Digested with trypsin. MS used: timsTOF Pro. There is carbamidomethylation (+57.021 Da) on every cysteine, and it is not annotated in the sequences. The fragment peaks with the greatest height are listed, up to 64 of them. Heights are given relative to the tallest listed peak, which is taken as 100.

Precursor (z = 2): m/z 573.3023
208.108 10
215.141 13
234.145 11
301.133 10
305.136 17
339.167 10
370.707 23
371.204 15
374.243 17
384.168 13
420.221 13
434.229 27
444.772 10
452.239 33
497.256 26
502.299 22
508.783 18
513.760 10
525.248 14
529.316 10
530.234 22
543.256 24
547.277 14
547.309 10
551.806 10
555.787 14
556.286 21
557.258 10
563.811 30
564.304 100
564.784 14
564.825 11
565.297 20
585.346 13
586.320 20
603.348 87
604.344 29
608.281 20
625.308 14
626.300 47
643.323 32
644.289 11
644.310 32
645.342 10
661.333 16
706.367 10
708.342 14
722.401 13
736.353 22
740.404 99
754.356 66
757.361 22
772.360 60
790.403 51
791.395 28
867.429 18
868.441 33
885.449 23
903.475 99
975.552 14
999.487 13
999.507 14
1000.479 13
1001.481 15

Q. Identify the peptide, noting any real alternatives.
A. ELYHTQLNK, 0.99

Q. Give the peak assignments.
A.
* 374.243 = y3 +LNK
* 502.299 = y4 +Q
* 603.348 = y5 +T
* 740.404 = y6 +H
* 370.707 = y6++
* 903.475 = y7 +Y
* 452.239 = y7++
* 508.783 = y8++ +L
* 543.256 = b4
* 644.310 = b5 +T
* 772.360 = b6 +Q
* 885.449 = b7 +L
* 999.487 = b8 +N
* 585.346 = y5-H2O
* 586.320 = y5-NH3
* 722.401 = y6-H2O
* 999.507 = y8-NH3
* 525.248 = b4-H2O
* 626.300 = b5-H2O
* 754.356 = b6-H2O
* 867.429 = b7-H2O
* 434.229 = b7-H2O++
* 215.141 = a2
* 564.304 = parent-H2O++
* 564.784 = parent-NH3++
* 301.133 = int YH
* 530.234 = int YHTQ

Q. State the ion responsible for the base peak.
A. m/z 564.304: parent-H2O++, the whole peptide after loss of water.